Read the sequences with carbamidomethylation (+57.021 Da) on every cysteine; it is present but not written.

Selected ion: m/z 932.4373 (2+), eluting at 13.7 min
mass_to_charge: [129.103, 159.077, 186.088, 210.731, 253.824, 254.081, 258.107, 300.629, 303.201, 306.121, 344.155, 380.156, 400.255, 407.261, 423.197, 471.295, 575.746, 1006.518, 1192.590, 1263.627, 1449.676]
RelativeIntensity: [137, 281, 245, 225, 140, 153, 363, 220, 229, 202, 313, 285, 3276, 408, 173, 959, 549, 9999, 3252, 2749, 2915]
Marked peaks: [(129.10, "y1-H2O"), (159.08, "b2"), (186.09, "GQ internal"), (258.11, "AGE internal"), (303.20, "y3"), (344.16, "b4"), (400.26, "y4"), (471.30, "y5"), (1006.52, "y10"), (1192.59, "y12"), (1263.63, "y13"), (1449.68, "y15")]
Hits:
  SAGQAGEAGEPSTSYAPVGK (90%)
Theoretical neutral mass: 1862.8646 Da
Explained intensity: 91%
Bond coverage: 9 of 19
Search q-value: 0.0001
Protein: Uncharacterized protein (CHLRE_16g649350v5, A0A2K3CST8)
Residues: 98-117
Taxon: Chlamydomonas reinhardtii
Neutral mass: 1862.860 Da
Order not fixed by the main ion series: S1-A2, G3-Q4, G6-E7, G9-E10, P11-Y15, V18-K20

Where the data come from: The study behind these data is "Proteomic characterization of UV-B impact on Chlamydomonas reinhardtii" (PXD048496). Source species: Chlamydomonas reinhardtii. The sample: material: cells, membrane-enriched pellet; treatment: control (UV-B blocked); time: 16 h; medium: High Salt Medium. Proteins were cut into peptides with trypsin. The instrument was Q Exactive HF.